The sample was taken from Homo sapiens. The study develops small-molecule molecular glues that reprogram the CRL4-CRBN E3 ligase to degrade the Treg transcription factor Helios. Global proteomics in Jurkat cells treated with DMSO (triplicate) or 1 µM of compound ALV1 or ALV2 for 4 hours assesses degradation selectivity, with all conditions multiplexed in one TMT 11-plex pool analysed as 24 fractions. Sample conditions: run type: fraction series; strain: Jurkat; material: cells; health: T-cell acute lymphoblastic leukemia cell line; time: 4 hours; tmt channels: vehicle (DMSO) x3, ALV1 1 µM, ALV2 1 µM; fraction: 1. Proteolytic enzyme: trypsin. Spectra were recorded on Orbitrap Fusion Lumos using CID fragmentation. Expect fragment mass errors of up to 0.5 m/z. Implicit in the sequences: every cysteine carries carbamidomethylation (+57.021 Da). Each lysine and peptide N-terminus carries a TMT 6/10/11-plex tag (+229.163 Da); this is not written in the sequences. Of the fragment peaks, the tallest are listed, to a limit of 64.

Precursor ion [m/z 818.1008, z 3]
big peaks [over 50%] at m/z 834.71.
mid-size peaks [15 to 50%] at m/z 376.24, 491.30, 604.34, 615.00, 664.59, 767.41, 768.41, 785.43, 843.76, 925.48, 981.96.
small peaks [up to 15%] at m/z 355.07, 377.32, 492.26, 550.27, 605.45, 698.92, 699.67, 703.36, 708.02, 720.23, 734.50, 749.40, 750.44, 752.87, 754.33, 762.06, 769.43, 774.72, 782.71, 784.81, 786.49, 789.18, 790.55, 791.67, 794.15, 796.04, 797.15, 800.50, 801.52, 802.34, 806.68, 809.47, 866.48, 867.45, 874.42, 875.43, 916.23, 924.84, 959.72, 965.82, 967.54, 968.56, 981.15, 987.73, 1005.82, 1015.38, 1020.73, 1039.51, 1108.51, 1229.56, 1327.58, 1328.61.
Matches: {"ALTEDDPQEVSATVYLDK": "90%"}
Molecular formula: C102[13C]8H176N22[15N]2O38 | Calculated mass: 2451.2786 Da | Error: +0.8 ppm | Bonds covered: 10 of 17 | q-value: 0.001 | Measured neutral mass: 2451.281 Da | Peptide ends: one end was not made by the enzyme
Ion assignments:
  376.24 y1
  377.32 y1 13C
  491.30 y2
  492.26 y2 13C
  604.34 y3
  605.45 y3 13C
  615.00 b9^2+
  664.59 b10^2+
  708.02 b11^2+
  734.50 b12-H2O^2+
  749.40 y4-H2O
  750.44 y4-NH3
  767.41 y4
  784.81 b13-H2O^2+
  794.15 b13^2+
  834.71 b14-H2O^2+
  843.76 b14^2+
  866.48 y5
  867.45 y5 13C
  874.42 b6
  924.84 b15^2+
  967.54 y6
  981.96 b16^2+
  1327.58 b10
  1328.61 b10 13C